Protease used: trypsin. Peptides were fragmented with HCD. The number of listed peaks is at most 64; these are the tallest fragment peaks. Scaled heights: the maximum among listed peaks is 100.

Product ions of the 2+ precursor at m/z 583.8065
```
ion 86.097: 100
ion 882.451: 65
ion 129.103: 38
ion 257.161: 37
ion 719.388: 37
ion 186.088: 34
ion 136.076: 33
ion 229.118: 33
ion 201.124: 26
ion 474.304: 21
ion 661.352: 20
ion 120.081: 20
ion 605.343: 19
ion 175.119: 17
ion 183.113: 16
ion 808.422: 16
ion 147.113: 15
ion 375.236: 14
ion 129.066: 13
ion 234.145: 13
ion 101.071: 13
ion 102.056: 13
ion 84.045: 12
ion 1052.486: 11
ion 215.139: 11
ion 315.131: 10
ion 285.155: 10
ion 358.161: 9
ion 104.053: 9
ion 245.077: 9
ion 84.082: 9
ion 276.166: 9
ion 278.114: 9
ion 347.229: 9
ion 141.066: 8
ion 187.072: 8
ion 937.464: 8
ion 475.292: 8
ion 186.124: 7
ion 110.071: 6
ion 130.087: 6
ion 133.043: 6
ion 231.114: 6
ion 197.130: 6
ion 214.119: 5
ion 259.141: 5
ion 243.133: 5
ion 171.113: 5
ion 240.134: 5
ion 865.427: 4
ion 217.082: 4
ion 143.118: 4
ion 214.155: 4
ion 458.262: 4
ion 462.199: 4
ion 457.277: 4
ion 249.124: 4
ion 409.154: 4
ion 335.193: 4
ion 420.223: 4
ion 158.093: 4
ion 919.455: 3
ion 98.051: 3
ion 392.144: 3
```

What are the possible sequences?
AGGVYNMVVTR [near certain, 99%]

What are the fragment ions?
175.12,y1
276.17,y2
375.24,y3
474.30,y4
605.34,y5
719.39,y6
882.45,y7
129.07,b2
186.09,b3
285.16,b4
259.14,y2-NH3
457.28,y4-NH3
865.43,y7-NH3
101.07,a2
158.09,a3
257.16,a4
214.12,int(GGV)
409.15,int(YNM)
104.05,immonium M
136.08,immonium Y